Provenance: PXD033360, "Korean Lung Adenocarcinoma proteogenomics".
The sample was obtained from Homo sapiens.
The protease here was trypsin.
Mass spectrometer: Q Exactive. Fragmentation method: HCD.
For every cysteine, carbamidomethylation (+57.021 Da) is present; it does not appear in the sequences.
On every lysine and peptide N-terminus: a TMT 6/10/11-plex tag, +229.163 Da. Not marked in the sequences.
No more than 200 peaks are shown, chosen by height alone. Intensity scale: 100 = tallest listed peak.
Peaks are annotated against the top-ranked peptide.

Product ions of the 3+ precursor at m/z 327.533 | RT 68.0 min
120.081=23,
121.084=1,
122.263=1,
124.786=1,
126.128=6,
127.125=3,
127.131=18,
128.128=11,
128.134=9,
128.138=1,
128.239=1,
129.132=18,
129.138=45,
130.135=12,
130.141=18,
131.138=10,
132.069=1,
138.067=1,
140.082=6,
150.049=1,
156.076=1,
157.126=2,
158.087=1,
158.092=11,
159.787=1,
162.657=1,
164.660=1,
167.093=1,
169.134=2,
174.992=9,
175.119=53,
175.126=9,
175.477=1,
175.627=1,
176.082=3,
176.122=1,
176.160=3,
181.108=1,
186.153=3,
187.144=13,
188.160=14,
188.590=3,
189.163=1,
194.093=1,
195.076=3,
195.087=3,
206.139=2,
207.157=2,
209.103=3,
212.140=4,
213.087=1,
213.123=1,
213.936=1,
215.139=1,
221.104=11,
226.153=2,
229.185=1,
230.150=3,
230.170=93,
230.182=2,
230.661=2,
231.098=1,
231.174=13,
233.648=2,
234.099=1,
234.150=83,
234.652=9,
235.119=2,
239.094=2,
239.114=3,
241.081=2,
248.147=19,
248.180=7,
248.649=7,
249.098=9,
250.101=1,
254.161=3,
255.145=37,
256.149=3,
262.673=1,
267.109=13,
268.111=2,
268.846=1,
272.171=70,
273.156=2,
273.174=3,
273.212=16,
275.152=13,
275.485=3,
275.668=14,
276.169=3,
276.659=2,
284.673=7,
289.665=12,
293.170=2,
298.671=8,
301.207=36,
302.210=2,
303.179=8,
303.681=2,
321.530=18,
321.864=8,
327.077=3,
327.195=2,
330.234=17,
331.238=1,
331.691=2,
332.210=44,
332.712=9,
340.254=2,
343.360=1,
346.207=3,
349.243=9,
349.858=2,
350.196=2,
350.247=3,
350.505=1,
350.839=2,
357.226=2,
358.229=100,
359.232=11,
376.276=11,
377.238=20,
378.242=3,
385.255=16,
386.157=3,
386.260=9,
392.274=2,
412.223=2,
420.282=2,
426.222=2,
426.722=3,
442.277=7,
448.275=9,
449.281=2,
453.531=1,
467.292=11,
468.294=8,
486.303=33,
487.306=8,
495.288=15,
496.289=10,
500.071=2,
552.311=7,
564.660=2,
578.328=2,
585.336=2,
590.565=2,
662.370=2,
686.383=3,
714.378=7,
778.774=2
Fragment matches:
m/z 175.119: y1 +R
m/z 272.171: y2 +P
m/z 385.255: y3 +I
m/z 486.303: y4 +T
m/z 301.207: b1 +A
m/z 358.229: b2 +G
m/z 495.288: b3 +H
m/z 248.147: b3^2+
m/z 298.671: b4^2+ +T
m/z 158.092: y1-17
m/z 254.161: y2-18
m/z 255.145: y2-17
m/z 468.294: y4-18
m/z 303.179: y5-18^2+
m/z 662.370: y6-18
m/z 331.691: y6-18^2+
m/z 578.328: b4-18
m/z 289.665: b4-18^2+
m/z 346.207: b5-18^2+
m/z 273.212: a1
m/z 330.234: a2
m/z 467.292: a3
m/z 321.530: prec-18^3+
m/z 167.093: internal-GH-28
m/z 187.144: internal-TI-28
m/z 195.087: internal-GH
m/z 215.139: internal-TI
m/z 221.104: internal-HT-18
m/z 239.114: internal-HT
m/z 230.170: cleaved tag
m/z 126.128: tag reporter
m/z 127.125: tag reporter
m/z 127.131: tag reporter
m/z 128.128: tag reporter
m/z 128.134: tag reporter
m/z 128.138: tag reporter
m/z 129.132: tag reporter
m/z 129.138: tag reporter
m/z 130.135: tag reporter
m/z 130.141: tag reporter
m/z 131.138: tag reporter
m/z 248.649: b3^2+ M+1
m/z 256.149: y2-17 M+1
m/z 273.174: y2 M+1
m/z 302.210: b1 M+1
m/z 303.681: y5-18^2+ M+1
m/z 321.864: prec-18^3+ M+1
m/z 331.238: a2 M+1
m/z 359.232: b2 M+1
m/z 386.260: y3 M+1
m/z 487.306: y4 M+1
m/z 496.289: b3 M+1
Likeliest peptide: AGHTIPR (prob. 0.90); else AGHTLPR (prob. 0.05)
The sequence fits with Ile and with Leu.
Formula: C40[13C]4H74N13[15N]O11
Theoretical neutral mass: 979.5766 Da
Bonds covered: 6 of 6
Order taken from the database: none